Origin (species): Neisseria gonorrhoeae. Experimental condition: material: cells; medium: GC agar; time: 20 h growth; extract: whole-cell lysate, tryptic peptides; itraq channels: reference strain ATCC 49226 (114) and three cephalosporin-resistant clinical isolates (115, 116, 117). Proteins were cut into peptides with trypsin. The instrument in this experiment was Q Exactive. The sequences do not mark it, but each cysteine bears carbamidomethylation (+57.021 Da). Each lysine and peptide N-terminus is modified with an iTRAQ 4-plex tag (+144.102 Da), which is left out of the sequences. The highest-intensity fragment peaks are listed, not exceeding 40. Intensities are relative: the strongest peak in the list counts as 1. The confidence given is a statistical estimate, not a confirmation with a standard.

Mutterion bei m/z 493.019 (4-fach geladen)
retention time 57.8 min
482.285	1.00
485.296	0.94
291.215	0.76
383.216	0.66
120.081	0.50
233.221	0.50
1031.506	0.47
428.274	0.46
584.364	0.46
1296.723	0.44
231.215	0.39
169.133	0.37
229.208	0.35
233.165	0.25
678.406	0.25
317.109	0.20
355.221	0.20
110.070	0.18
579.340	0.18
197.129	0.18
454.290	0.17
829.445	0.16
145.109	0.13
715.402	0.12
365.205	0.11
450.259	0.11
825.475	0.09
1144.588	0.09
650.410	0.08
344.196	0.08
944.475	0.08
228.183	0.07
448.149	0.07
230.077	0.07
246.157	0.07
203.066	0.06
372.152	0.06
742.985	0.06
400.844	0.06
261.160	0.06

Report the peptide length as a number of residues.
Its length is 15 residues.

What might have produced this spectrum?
{"THVPVFISDNMVGHK": "99%"}

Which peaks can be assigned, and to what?
110.070 -> immonium H; 120.081 -> immonium F; 145.109 -> cleaved tag; 169.133 -> internal VP-CO; 197.129 -> internal VP; 203.066 -> internal SD; 230.077 -> internal DN; 233.165 -> internal FI-CO; 246.157 -> b1; 261.160 -> internal FI; 291.215 -> y1; 317.109 -> internal SDN; 344.196 -> internal PVF; 355.221 -> a2; 365.205 -> b2-H2O; 383.216 -> b2; 428.274 -> y2; 448.149 -> internal SDNM; 454.290 -> a3; 482.285 -> b3; 485.296 -> y3; 579.340 -> b4; 584.364 -> y4; 650.410 -> a5; 678.406 -> b5; 715.402 -> y5; 825.475 -> b6; 829.445 -> y6; 944.475 -> y7; 1031.506 -> y8; 1144.588 -> y9

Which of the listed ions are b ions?
b1, b2, b3, b4, b5 and b6.